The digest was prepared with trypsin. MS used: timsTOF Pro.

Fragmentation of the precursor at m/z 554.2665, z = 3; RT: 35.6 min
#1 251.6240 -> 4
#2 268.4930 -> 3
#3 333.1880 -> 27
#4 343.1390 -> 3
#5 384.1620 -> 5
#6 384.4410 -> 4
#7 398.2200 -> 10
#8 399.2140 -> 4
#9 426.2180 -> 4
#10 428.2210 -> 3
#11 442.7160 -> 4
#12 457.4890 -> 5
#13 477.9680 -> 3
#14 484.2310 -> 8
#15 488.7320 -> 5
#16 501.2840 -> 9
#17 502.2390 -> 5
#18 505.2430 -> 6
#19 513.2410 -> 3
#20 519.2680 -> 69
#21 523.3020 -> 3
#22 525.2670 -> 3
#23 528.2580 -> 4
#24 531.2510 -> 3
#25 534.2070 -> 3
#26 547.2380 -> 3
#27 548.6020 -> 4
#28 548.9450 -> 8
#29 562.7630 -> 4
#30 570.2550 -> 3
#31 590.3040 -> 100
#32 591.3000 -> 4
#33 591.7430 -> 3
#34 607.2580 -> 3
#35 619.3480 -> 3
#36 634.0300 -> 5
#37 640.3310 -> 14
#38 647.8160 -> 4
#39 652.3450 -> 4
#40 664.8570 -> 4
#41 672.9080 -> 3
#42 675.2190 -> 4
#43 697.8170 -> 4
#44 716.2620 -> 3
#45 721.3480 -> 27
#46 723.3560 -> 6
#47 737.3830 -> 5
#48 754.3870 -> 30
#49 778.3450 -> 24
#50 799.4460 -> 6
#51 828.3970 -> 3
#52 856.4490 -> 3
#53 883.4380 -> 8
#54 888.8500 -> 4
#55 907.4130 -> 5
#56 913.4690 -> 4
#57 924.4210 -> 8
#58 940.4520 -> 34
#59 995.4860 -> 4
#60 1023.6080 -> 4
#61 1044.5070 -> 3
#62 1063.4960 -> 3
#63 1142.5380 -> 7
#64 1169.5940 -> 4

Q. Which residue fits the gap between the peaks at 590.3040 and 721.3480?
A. Spacing 131.0440 -> methionine (M), residue mass 131.0405.

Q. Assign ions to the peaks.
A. 333.19 y3+, 519.27 y4+, 590.30 y5+, 721.35 y6+, 907.41 y8+, 398.22 b3+, 754.39 b6+, 883.44 b7+, 940.45 b8+, 1142.54 b10+, 502.24 y4-NH3+, 251.62 y4-NH3++, 562.76 b10-H2O++, 548.60 p-NH3+++

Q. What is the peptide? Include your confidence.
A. IHFIENEGMAWGTR
P(correct): 0.99